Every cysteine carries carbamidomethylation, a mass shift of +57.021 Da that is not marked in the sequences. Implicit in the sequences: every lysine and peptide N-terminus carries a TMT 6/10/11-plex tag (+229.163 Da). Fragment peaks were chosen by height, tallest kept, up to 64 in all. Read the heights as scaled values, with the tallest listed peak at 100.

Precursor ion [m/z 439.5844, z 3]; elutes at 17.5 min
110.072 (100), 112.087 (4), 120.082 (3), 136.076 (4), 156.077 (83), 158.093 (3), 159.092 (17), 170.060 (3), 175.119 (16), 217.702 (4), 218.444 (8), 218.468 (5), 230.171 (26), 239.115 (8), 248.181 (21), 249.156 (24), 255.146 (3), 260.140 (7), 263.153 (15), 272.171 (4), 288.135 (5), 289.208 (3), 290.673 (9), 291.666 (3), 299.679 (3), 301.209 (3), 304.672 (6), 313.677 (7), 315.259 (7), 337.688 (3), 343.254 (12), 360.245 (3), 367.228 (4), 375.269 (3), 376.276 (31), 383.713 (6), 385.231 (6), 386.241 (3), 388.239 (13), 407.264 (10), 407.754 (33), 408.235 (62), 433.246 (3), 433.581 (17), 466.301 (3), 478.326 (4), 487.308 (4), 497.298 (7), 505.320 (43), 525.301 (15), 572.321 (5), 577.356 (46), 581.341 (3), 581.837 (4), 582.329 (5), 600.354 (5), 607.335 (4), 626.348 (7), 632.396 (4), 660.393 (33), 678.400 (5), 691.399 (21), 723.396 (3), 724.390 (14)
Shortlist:
#1 GTHTWEK - 0.98
Molecular formula: C54[13C]8H95N13[15N]2O16
Mass error: +1.8 ppm
Protein: Ubiquinone biosynthesis O-methyltransferase, mitochondrial (Coq3, Q63159)
Protein positions: 277-283
Organism: Rattus norvegicus
Neutral mass: 1315.731 Da
Residues whose order the peaks leave open: G1-T2
Assigned peaks:
110.072  imm. H
505.320  y2
376.276  y1
230.171  cleaved tag
691.399  y3
433.581  precursor-H2O³⁺
159.092  imm. W
525.301  b3
263.153  b3²⁺
388.239  b2
313.677  b4²⁺
626.348  b4
304.672  b4-H2O²⁺
487.308  y2-H2O
360.245  a2
337.688  y3-NH3²⁺

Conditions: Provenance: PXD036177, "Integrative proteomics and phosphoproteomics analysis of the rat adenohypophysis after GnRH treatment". Organism: Rattus norvegicus. Sample details: material: adenohypophysis; multiplexed conditions: negative control and GnRH (gonadorelin) treated. Protein digestion was performed with trypsin. Acquisition: HCD on Q Exactive HF.